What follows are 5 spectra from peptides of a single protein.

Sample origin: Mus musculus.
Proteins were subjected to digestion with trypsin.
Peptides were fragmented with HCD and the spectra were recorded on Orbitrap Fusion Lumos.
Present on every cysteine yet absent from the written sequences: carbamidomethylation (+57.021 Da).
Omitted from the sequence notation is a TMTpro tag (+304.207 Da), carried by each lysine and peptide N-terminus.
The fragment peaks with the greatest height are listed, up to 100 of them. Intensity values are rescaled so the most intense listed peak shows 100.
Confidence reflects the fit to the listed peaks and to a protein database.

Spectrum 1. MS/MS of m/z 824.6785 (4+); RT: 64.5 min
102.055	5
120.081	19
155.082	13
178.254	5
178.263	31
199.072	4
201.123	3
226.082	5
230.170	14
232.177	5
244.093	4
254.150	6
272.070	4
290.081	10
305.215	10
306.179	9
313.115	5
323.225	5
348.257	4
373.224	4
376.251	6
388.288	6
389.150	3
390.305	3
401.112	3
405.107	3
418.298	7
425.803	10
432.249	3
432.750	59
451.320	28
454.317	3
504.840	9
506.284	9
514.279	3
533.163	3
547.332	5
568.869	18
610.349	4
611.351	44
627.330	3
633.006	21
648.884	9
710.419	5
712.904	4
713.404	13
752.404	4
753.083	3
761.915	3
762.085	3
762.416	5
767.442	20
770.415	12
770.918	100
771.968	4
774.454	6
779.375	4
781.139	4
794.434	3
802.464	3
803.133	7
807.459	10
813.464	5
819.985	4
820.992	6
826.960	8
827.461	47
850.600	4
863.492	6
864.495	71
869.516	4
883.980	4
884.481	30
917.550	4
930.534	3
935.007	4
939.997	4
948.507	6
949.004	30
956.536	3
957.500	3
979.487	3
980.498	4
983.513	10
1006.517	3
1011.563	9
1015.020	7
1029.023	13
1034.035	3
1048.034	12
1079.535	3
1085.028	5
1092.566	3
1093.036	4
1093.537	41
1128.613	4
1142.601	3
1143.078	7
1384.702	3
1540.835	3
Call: IKGTQCEDINECEVFPGVCK
Reliability: 0.99
Explained peaks:
451.320,y1 +K
611.351,y2 +C
306.179,y2^2+
710.419,y3 +V
767.442,y4 +G
864.495,y5 +P
432.750,y5^2+
1011.563,y6 +F
506.284,y6^2+
418.298,b1 +I
850.600,b2 +K
425.803,b2^2+
454.317,b3^2+ +G
504.840,b4^2+ +T
568.869,b5^2+ +Q
648.884,b6^2+ +C
713.404,b7^2+ +E
1540.835,b8 +D
770.918,b8^2+
827.461,b9^2+ +I
884.481,b10^2+ +N
949.004,b11^2+ +E
1029.023,b12^2+ +C
1093.537,b13^2+ +E
1143.078,b14^2+ +V
761.915,b8-H2O^2+
939.997,b11-H2O^2+
1085.028,b13-NH3^2+
390.305,a1
155.082,PG internal
226.082,NE-H2O internal
244.093,NE internal
254.150,PGV internal
272.070,CE-H2O internal
290.081,CE internal
389.150,CEV internal
405.107,CED internal
533.163,QCED internal
102.055,imm(E)
120.081,imm(F)
305.215,intact tag
762.416,b8-H2O^2+ M+1

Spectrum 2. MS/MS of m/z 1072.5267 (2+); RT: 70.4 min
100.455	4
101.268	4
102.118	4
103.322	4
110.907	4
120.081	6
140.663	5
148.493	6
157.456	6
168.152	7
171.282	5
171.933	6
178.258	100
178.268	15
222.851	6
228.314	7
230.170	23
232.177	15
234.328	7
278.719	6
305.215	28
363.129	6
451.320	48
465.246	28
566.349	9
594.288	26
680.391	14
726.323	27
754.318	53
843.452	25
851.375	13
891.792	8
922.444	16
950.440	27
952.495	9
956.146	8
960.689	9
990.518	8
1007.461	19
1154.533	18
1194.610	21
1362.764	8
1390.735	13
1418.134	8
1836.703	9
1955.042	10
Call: CECPVGFFYNDK
Reliability: 0.99
Explained peaks:
451.320,y1 +K
566.349,y2 +D
680.391,y3 +N
843.452,y4 +Y
990.518,y5 +F
1194.610,y7 +GF
1390.735,y9 +PV
465.246,b1 +C
594.288,b2 +E
754.318,b3 +C
851.375,b4 +P
950.440,b5 +V
1007.461,b6 +G
1154.533,b7 +F
726.323,a3
922.444,a5
120.081,imm(F)
305.215,intact tag

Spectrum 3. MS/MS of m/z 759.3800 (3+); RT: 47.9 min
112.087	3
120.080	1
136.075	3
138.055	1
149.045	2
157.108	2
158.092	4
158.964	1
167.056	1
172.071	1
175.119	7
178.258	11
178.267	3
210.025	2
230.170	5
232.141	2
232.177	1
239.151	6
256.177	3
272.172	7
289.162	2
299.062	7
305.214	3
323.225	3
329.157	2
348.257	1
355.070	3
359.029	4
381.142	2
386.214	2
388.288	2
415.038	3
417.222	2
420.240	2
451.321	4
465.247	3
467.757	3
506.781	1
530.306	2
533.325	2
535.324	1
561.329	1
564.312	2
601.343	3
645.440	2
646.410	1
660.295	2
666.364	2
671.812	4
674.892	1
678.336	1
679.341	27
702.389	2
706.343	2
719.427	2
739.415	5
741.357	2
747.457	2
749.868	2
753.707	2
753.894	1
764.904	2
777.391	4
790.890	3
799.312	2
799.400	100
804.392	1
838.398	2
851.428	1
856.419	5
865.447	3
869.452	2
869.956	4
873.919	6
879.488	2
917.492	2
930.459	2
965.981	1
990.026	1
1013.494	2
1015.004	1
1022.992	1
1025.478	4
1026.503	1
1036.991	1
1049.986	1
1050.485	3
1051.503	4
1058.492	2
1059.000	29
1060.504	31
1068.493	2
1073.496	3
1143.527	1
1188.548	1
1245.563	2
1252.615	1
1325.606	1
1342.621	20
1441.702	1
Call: CVDVRPGYCYTALANGR
Reliability: 0.99
Explained peaks:
175.119,y1 +R
232.141,y2 +G
417.222,y4 +AN
530.306,y5 +L
601.343,y6 +A
702.389,y7 +T
865.447,y8 +Y
1025.478,y9 +C
1188.548,y10 +Y
1245.563,y11 +G
1342.621,y12 +P
671.812,y12^2+
749.868,y13^2+ +R
799.400,y14^2+ +V
465.247,b1 +C
564.312,b2 +V
679.341,b3 +D
467.757,b5^2+ +VR
706.343,b9^2+
838.398,b11^2+ +YT
873.919,b12^2+ +A
930.459,b13^2+ +L
965.981,b14^2+ +A
1022.992,b15^2+ +N
1051.503,b16^2+ +G
157.108,y1-H2O
158.092,y1-NH3
329.157,y3-NH3
1325.606,y12-NH3
741.357,y13-NH3^2+
790.890,y14-NH3^2+
917.492,b5-NH3
753.707,precursor-NH3^3+
172.071,NG internal
256.177,VR internal
112.087,imm(R-NH3)
136.075,imm(Y)
305.214,intact tag

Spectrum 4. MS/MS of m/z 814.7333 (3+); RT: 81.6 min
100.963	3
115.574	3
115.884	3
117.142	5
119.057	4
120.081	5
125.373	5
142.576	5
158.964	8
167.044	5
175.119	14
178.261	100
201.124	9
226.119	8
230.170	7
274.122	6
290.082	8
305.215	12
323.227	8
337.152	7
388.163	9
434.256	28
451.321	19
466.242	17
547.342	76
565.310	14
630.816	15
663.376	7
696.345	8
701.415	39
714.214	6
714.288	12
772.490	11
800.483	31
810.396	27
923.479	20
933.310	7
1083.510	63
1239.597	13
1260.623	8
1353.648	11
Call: EIPGVCENGVCINMVGSFR
Reliability: 0.99
Explained peaks:
175.119,y1 +R
466.242,y4 +GSF
565.310,y5 +V
696.345,y6 +M
810.396,y7 +N
923.479,y8 +I
1083.510,y9 +C
1239.597,y11 +GV
1353.648,y12 +N
434.256,b1 +E
547.342,b2 +I
701.415,b4 +PG
800.483,b5 +V
1260.623,b9
772.490,a5
274.122,CI internal
290.082,CE internal
388.163,CIN internal
120.081,imm(F)
305.215,intact tag

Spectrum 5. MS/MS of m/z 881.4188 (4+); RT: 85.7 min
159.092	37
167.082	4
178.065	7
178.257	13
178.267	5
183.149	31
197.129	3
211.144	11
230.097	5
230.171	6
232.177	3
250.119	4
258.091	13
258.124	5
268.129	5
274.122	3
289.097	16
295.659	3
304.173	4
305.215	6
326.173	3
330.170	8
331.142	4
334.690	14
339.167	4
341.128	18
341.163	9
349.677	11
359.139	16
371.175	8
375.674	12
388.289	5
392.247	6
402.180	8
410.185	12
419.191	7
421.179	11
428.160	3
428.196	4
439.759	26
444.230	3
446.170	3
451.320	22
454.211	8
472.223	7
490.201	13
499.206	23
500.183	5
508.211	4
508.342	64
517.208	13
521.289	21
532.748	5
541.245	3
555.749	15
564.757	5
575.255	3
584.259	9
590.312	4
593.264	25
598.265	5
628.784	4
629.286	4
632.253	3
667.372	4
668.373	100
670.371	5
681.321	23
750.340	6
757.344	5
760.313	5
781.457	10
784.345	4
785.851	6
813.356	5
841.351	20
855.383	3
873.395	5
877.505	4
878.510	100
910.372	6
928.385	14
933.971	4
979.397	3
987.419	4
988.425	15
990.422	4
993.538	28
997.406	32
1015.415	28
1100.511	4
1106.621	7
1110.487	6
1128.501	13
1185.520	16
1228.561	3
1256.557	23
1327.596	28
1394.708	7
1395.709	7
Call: SECCSSLGAAWGSPCTICQLDPICGK
Reliability: 0.99
Explained peaks:
451.320,y1 +K
508.342,y2 +G
668.373,y3 +C
334.690,y3^2+
781.457,y4 +I
878.510,y5 +P
439.759,y5^2+
993.538,y6 +D
1106.621,y7 +L
1394.708,y9 +CQ
392.247,b1 +S
521.289,b2 +E
681.321,b3 +C
841.351,b4 +C
928.385,b5 +S
1015.415,b6 +S
1128.501,b7 +L
1185.520,b8 +G
1256.557,b9 +A
1327.596,b10 +A
326.173,y3-NH3^2+
910.372,b5-H2O
997.406,b6-H2O
1110.487,b7-H2O
813.356,a4
987.419,a6
1100.511,a7
1228.561,a9
183.149,PI-CO internal
211.144,PI internal
230.097,PC-CO internal
258.091,PC internal
258.124,AW internal
274.122,IC internal
289.097,CQ internal
331.142,WGS internal
341.128,PCT-H2O internal
359.139,PCT internal
371.175,PIC internal
402.180,ICQ internal
428.196,WGSP internal
446.170,SPCT internal
472.223,PCTI internal
517.208,CQLD internal
632.253,PCTIC internal
760.313,PCTICQ internal
159.092,imm(W)
305.215,intact tag
1395.709,y9 M+1

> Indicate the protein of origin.
Fibrillin-1 (Fbn1, Q61554).